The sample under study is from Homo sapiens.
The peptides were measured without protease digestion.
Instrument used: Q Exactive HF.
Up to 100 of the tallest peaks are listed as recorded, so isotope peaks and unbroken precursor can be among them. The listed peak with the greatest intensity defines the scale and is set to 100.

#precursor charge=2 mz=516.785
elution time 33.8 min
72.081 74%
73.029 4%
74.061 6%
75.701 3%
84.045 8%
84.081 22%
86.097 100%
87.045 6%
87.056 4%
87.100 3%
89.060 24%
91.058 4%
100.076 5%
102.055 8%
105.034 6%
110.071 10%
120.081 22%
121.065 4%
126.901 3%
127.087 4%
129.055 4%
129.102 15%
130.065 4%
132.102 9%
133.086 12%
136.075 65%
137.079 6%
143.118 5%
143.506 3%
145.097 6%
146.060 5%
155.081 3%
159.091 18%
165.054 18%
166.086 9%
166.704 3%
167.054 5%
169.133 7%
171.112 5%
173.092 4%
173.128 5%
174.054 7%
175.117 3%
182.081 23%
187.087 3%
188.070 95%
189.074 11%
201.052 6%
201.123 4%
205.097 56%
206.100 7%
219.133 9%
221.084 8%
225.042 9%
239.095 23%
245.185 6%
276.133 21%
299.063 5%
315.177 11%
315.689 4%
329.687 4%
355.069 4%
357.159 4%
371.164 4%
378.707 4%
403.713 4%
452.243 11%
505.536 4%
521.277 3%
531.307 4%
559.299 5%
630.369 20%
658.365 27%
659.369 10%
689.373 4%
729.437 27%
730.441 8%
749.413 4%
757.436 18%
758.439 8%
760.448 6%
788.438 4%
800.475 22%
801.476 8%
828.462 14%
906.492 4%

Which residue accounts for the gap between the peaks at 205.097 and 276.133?
Subtraction gives 71.036, which matches the residue mass of alanine (A) (71.037).

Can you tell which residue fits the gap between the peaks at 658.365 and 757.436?
Observed difference: 99.071. Matching residue: valine (V). Residue mass: 99.068.

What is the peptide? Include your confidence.
* TGRPFVVAW, 0.99

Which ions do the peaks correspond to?
y1 (205.097), y2 (276.133), b3 (315.177), b5 (559.299), b6 (658.365), b6^2 (329.687), b7 (757.436), y1-H2O (187.087), a1 (74.061), a6 (630.369), a7 (729.437), Imm-V (72.081), Imm-F (120.081), Imm-W (159.091), y1 13C (206.100), b6 13C (659.369), a7 13C (730.441), b7 13C (758.439)

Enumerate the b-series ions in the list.
b3, b5, b6 and b7.

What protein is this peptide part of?
Hyaluronidase-2 (HYAL2, Q12891), residues 32 to 40.